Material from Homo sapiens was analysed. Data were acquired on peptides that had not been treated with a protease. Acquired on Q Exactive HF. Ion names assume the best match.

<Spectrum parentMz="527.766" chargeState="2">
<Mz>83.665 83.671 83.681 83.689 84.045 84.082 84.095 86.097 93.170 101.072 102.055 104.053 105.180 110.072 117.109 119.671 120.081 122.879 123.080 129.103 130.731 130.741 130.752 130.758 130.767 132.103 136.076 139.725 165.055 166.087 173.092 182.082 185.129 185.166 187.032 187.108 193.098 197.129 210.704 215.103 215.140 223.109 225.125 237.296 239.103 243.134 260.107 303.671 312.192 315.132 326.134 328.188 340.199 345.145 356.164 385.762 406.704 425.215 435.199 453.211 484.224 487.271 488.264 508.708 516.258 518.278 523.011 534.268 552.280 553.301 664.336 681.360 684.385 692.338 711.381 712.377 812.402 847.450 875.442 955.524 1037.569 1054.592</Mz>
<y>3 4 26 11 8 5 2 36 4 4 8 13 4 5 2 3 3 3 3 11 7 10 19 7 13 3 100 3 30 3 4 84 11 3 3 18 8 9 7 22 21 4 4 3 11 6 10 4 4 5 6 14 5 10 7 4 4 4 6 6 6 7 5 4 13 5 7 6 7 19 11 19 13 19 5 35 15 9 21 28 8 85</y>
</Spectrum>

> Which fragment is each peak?
182.082 y1 +Y, 239.103 y2 +G, 326.134 y3 +S, 553.301 y5 +KV, 681.360 y6 +Q, 812.402 y7 +M, 406.704 y7^2, 243.134 b2 +EL, 664.336 y6-NH3, 225.125 b2-H2O, 356.164 b3-H2O, 484.224 b4-H2O, 712.377 b6-NH3, 102.055 a1, 215.140 a2, 187.108 internal VS, 260.107 internal MQ, 487.271 internal MQKV, 84.045 imm. E-H2O, 84.082 imm. K-NH3, 86.097 imm. L/I, 101.072 imm. Q, 104.053 imm. M, 136.076 imm. Y

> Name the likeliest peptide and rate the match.
ELMQKVSGY
Conf.: very strong, 99%

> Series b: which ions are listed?
b2.

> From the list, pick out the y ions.
y1, y2, y3, y5, y6 and y7.